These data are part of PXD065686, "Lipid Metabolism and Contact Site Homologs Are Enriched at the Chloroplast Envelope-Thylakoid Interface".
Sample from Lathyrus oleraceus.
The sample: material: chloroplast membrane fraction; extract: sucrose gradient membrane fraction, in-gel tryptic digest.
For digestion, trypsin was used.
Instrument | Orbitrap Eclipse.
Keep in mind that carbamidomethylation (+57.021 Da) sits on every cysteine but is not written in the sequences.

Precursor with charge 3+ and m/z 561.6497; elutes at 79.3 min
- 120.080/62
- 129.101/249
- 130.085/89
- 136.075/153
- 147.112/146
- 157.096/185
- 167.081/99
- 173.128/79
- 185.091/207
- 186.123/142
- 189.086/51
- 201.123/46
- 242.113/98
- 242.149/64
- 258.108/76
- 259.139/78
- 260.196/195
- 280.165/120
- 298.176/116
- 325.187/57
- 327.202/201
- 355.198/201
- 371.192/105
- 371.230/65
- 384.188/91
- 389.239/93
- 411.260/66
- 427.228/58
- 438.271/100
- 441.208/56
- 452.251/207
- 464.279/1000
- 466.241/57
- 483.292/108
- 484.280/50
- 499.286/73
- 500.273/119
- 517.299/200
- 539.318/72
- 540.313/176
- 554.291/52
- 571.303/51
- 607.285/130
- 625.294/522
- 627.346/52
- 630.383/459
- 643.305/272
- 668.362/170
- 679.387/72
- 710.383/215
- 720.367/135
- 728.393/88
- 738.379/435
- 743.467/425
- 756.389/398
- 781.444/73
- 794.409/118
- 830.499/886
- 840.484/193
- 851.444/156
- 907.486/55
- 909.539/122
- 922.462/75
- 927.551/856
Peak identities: 147.112 y1 +K, 260.196 y2 +L, 389.239 y3 +E, 517.299 y4 +Q, 630.383 y5 +L, 743.467 y6 +L, 830.499 y7 +S, 927.551 y8 +P, 464.279 y8++, 643.305 b7, 756.389 b8 +I, 427.228 b9++ +P, 129.101 y1-H2O, 130.085 y1-NH3, 371.230 y3-H2O, 499.286 y4-H2O, 500.273 y4-NH3, 909.539 y8-H2O, 384.188 b4-H2O, 625.294 b7-H2O, 738.379 b8-H2O, 922.462 b10-H2O, 189.086 a2, 728.393 a8, 157.096 int. PS-CO, 167.081 int. PS-H2O, 173.128 int. SL-CO, 185.091 int. PS, 186.123 int. GK, 201.123 int. SL, 242.113 int. PSG, 242.149 int. LQ, 258.108 int. QE, 280.165 int. IPS-H2O, 298.176 int. IPS, 355.198 int. PSGI, 371.192 int. LQE, 411.260 int. IPSL, 452.251 int. PSGIP, 484.280 int. LLQE, 539.318 int. PSLLQ, 668.362 int. PSLLQE
Top candidate: ESGKPSGIPSLLQELK [0.99]
Chemical formula: C74H127N19O25; Precursor error: +1.3 ppm; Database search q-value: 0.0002; Measured neutral mass: 1681.927 Da; Residues the ladder does not order: E1-G7